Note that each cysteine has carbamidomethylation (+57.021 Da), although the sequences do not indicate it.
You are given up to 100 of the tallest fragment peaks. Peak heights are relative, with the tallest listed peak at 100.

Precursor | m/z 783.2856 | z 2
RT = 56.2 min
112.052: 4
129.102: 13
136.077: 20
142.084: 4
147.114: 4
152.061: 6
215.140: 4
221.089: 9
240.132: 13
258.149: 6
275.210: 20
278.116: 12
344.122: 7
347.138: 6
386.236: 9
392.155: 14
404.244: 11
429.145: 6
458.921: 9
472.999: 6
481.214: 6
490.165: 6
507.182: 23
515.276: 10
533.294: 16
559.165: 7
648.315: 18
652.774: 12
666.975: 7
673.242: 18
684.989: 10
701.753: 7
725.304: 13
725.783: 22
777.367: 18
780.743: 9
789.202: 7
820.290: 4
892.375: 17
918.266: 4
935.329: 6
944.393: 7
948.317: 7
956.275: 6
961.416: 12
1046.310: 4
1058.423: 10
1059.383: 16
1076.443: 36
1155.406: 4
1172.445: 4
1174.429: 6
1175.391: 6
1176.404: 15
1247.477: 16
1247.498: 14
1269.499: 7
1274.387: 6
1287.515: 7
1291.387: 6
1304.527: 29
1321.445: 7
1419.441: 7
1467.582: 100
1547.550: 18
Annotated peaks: 129.10: y1-H2O | 136.08: Imm-Y | 147.11: y1 | 221.09: b2 | 275.21: y2 | 278.12: b3 | 344.12: int(GGND) | 386.24: y3-H2O | 392.16: b4 | 404.24: y3 | 481.21: y8-H3PO4²⁺ | 490.17: b5-NH3 | 507.18: b5 | 515.28: y4-H2O | 533.29: y4 | 648.32: y5 | 652.77: y12-H3PO4²⁺ | 673.24: y11²⁺ | 701.75: y12²⁺ | 777.37: y6 | 789.20: b7 | 820.29: b8-H3PO4 | 892.38: y7 | 918.27: b8 | 961.42: y8-H3PO4 | 1059.38: y8 | 1076.44: y9-H3PO4 | 1174.43: y9 | 1247.50: y11-H3PO4 | 1291.39: b11 | 1304.53: y12-H3PO4 | 1419.44: b12
Top candidate: YGGNDS[Phospho]DEDEEKK (99%)
Modified residues: phosphorylation on S6
Chemical formula: C59H89N16O32P
Monoisotopic mass: 1564.5566 Da
Precursor mass error: +0.0 ppm
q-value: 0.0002
Observed mass: 1564.557 Da
Order not shown by the fragments: none

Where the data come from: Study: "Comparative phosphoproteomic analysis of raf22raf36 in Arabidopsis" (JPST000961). This one is from Arabidopsis thaliana. Digestion was done with trypsin. Run on TripleTOF 5600.